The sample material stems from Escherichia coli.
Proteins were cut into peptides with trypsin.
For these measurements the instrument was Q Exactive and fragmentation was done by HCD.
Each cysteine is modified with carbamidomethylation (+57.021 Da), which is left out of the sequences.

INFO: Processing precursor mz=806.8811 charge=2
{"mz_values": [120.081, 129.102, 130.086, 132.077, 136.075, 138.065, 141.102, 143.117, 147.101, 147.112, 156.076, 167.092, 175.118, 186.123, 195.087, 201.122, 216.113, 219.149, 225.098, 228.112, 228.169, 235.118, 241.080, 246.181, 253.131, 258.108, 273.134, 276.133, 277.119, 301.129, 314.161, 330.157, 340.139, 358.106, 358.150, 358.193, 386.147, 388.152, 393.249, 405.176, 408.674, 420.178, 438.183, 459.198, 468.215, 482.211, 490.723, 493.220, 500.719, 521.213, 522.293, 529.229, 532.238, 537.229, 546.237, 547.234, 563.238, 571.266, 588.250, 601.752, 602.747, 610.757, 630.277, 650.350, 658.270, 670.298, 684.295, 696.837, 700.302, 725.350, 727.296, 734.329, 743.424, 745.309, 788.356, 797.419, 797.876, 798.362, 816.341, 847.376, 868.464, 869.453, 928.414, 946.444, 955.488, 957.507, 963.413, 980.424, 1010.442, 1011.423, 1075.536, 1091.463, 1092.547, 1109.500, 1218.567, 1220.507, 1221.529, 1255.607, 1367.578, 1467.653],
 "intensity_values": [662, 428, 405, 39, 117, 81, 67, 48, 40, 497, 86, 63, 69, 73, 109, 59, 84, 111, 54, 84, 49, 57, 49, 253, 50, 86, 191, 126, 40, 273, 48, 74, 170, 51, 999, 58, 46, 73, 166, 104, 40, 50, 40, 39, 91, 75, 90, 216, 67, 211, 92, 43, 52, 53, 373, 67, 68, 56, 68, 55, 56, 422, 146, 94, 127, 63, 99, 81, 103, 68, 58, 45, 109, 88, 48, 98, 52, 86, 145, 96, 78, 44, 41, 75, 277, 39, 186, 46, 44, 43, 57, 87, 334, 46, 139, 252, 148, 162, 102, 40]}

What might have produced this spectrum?
YGHYHSAFQEFVK (near certain, 99%)

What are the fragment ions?
147.112  y1
246.181  y2
393.249  y3
522.293  y4
650.350  y5
797.419  y6
868.464  y7
955.488  y8
1092.547  y9
1255.607  y10
696.837  y11^2
725.350  y12^2
358.150  b3
521.213  b4
658.270  b5
745.309  b6
816.341  b7
408.674  b7^2
963.413  b8
482.211  b8^2
1091.463  b9
546.237  b9^2
1220.507  b10
610.757  b10^2
1367.578  b11
684.295  b11^2
129.102  y1-H2O
130.086  y1-NH3
228.169  y2-H2O
340.139  b3-H2O
727.296  b6-H2O
537.229  b9-H2O^2
601.752  b10-H2O^2
330.157  a3
493.220  a4
630.277  a5
797.876  parent-H2O^2
798.362  parent-NH3^2
167.092  int. GH-CO
195.087  int. GH
225.098  int. HS
258.108  int. QE
273.134  int. HY-CO
276.133  int. FQ
277.119  int. EF
301.129  int. HY
405.176  int. FQE
459.198  int. YHSA
120.081  imm(F)
136.075  imm(Y)

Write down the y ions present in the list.
y1, y2, y3, y4, y5, y6, y7, y8, y9, y10, y11 and y12.